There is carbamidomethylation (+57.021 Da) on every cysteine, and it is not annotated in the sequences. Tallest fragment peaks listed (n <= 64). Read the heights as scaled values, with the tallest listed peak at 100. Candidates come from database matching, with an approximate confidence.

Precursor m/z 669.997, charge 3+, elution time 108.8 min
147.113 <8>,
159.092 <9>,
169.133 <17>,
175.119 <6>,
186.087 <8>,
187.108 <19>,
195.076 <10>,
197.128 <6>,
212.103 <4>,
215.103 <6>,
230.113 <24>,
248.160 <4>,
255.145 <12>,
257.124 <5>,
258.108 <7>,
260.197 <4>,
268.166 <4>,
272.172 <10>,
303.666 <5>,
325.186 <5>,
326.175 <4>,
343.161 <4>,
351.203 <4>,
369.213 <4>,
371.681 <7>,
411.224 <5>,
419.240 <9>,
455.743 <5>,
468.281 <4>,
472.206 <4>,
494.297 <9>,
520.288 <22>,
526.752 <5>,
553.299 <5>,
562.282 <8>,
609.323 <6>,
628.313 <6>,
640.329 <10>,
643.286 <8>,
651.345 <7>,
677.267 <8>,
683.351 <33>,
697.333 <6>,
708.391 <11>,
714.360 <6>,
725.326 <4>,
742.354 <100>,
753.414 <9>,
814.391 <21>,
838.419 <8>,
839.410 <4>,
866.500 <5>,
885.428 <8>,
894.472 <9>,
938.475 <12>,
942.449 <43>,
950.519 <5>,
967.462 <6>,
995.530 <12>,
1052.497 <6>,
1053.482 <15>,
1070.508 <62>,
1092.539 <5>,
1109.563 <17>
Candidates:
* VPGITCNPVQGAMYTFPR | very high, 99%
Modified residues: only the fixed ones | Chemical formula: C89H138N24O25S2 | Calculated monoisotopic mass: 2006.9706 Da | Backbone bonds with an ion: 14 of 17 | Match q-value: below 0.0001 | Neutral mass: 2006.969 Da | Order not fixed by the main ion series: V1-P2, G3-T5
Assignments: 742.354 = b7 | 1070.508 = y9 | 942.449 = y8 | 683.351 = y5 | 520.288 = y4 | 814.391 = y6 | 169.133 = a2 | 1053.482 = y9-NH3 | 255.145 = y2-NH3 | 938.475 = b9 | 272.172 = y2 | 419.240 = y3 | 643.286 = internal PGITCN | 186.087 = internal QG | 885.428 = y7 | 175.119 = y1 | 1052.497 = y9-H2O | 714.360 = a7 | 197.128 = b2 | 628.313 = b6 | 526.752 = y9-H2O++ | 257.124 = internal QGA | 325.186 = internal PVQ | 468.281 = b5 | 725.326 = b7-NH3 | 212.103 = internal NP | 369.213 = internal PGIT | 839.410 = b8 | 268.166 = internal PGI

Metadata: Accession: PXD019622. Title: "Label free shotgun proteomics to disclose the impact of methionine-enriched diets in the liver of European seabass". Organism: Dicentrarchus labrax. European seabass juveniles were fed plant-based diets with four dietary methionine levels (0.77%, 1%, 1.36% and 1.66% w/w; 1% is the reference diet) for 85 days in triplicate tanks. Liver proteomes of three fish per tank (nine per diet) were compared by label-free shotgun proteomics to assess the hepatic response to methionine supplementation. Sample conditions: material: liver; time: 85 days of feeding. The peptides result from digestion with trypsin. MS used: Q Exactive.